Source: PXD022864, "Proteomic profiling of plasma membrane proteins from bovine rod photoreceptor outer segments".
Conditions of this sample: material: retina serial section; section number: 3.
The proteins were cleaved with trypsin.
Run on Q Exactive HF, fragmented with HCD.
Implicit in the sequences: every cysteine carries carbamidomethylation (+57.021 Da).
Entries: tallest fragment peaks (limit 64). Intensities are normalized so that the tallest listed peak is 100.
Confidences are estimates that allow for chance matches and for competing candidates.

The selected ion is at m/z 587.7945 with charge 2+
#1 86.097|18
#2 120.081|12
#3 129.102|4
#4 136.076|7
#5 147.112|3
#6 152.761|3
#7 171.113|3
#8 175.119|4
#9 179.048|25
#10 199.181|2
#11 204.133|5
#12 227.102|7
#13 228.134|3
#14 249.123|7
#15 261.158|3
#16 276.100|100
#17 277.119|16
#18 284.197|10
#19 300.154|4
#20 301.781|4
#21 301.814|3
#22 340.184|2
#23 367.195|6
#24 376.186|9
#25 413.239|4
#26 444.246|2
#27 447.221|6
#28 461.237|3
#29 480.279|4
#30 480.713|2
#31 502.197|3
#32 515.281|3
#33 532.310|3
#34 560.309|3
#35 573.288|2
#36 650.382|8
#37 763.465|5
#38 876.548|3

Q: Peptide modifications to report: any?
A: Nope.

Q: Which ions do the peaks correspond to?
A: 276.100 -> y2; 179.048 -> y1; 86.097 -> Imm-L/I; 277.119 -> b2; 120.081 -> Imm-F; 284.197 -> internal VAL; 376.186 -> b3; 227.102 -> internal PE; 249.123 -> a2; 447.221 -> b4; 300.154 -> internal EVA; 413.239 -> internal EVAL; 502.197 -> y4; 171.113 -> internal VA; 532.310 -> a5; 560.309 -> b5; 340.184 -> internal LPE

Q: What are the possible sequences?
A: {"FEVALLPEPC": "99%"}

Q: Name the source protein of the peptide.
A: Retinal guanylyl cyclase 1 (GUCY2D, P55203, Bos taurus), residues 101 to 110 (other genes whose proteins hold it: 2).

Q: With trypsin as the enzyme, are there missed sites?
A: None were missed.

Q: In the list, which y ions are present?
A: y1, y2 and y4.